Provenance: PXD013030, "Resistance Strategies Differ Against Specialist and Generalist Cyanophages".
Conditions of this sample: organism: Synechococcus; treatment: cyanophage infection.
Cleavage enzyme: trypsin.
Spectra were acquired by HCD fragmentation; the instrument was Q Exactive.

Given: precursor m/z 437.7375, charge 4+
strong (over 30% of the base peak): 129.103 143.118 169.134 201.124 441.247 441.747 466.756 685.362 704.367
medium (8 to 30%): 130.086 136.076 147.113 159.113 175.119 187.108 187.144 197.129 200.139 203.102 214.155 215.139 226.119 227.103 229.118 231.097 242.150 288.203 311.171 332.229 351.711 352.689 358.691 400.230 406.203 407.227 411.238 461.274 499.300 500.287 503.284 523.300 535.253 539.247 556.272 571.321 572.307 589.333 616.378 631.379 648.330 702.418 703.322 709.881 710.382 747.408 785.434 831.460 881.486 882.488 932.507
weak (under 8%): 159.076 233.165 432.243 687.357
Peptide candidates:
1. SNKPEFITEIQEK[Carbamidomethyl]K: 0.90
Mods: carbamidomethylation on K13
Chemical formula: C77H126N20O26
Calculated mass: 1746.9152 Da
Error: +3.2 ppm
Backbone bonds with an ion: 10 of 13
Order taken from the database: S1-K3, P4-E5
What each peak is: y1-H2O = 129.103 | y7^2 = 466.756 | y5 = 702.418 | y4-NH3 = 572.307 | y4 = 589.333 | y7 = 932.507 | y2 = 332.229 | y4-H2O = 571.321 | y1 = 147.113 | y3 = 461.274 | y6 = 831.460 | y8^2 = 523.300 | b5 = 556.272 | y6-H2O^2 = 407.227 | y11^2 = 709.881 | y5^2 = 351.711 | y1-NH3 = 130.086 | b5-NH3 = 539.247